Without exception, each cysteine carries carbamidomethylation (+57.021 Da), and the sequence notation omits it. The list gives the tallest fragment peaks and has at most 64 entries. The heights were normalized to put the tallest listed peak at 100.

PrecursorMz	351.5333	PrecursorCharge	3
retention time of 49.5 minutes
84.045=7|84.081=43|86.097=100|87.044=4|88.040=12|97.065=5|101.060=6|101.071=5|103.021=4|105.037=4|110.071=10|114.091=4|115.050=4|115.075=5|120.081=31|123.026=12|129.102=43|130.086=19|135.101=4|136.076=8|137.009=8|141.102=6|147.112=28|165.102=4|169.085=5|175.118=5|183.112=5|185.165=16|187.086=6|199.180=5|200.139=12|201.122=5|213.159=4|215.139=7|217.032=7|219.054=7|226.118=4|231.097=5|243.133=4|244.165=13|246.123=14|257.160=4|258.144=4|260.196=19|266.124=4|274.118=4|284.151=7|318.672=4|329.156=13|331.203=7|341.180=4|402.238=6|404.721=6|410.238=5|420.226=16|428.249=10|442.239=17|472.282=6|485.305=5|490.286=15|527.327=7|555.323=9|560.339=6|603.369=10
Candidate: NIQATLHQK, weak, 60%
Ions assigned: 84.045 is immonium Q-NH3 | 84.081 is immonium K-NH3 | 86.097 is immonium L/I | 101.071 is immonium Q | 110.071 is immonium H | 129.102 is y1-H2O | 130.086 is y1-NH3 | 147.112 is y1 | 200.139 is a2 | 257.160 is y2-H2O | 258.144 is y2-NH3 | 404.721 is y7-NH3^2

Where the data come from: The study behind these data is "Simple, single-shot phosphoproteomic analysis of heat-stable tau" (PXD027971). Species listed for the study: Macaca mulatta and Rattus norvegicus. Experimental condition: material: dorsolateral prefrontal cortex; time: 19.5 years of age; age group: aged, low tau phosphorylation; extract: heat-stable fraction, total lysate (unenriched). Protein cleavage by trypsin. Mass spectrometer used: Q Exactive.